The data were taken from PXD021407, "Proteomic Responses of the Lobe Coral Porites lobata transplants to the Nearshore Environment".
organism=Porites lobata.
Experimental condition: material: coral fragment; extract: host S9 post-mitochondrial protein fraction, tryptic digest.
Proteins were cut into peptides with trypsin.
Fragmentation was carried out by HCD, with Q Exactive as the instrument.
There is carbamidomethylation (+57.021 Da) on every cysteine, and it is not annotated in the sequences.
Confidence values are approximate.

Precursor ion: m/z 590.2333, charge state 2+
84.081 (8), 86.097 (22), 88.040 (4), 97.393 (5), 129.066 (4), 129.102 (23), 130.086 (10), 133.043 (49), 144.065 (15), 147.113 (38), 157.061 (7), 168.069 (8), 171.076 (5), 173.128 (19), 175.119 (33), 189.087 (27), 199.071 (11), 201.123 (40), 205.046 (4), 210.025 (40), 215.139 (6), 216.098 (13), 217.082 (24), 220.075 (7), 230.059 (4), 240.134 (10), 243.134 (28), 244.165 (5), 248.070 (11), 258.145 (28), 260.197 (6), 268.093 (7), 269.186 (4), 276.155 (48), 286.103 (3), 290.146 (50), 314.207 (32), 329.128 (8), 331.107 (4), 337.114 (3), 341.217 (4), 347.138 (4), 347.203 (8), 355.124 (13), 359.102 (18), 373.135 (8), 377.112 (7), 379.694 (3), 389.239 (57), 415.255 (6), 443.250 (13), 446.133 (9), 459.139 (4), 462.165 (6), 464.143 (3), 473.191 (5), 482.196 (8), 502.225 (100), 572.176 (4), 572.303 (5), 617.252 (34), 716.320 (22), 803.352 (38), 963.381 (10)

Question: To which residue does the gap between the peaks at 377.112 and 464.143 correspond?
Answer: The distance between the peaks is 87.031, which fits the residue mass of serine (S), 87.032.

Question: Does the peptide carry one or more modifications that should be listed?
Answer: Modifications to report: none.

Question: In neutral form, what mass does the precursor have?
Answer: 1178.452 Da, the result of (m/z minus 1.00728) times 2.

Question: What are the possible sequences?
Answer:
* DTCSVDPDDR (99%)

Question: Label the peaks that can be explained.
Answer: 175.12 (y1) | 290.15 (y2) | 502.23 (y4) | 617.25 (y5) | 716.32 (y6) | 803.35 (y7) | 963.38 (y8) | 482.20 (y8^2) | 217.08 (b2) | 377.11 (b3) | 464.14 (b4) | 473.19 (y8-18^2) | 199.07 (b2-18) | 359.10 (b3-18) | 446.13 (b4-18) | 88.04 (a1) | 189.09 (a2) | 329.13 (internal CSV-18) | 347.14 (internal CSV) | 462.17 (internal CSVD) | 133.04 (imm C(cam))

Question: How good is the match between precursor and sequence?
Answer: The error is +0.9 ppm relative to the theoretical m/z of 590.2328.

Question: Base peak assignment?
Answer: The peak at m/z 502.225 is the ion y4, which here means the last 4 residues (PDDR), charge 1+.

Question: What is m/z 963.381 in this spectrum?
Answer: m/z 963.381 is labelled y8, which refers to the last 8 residues (CSVDPDDR), charge 1+.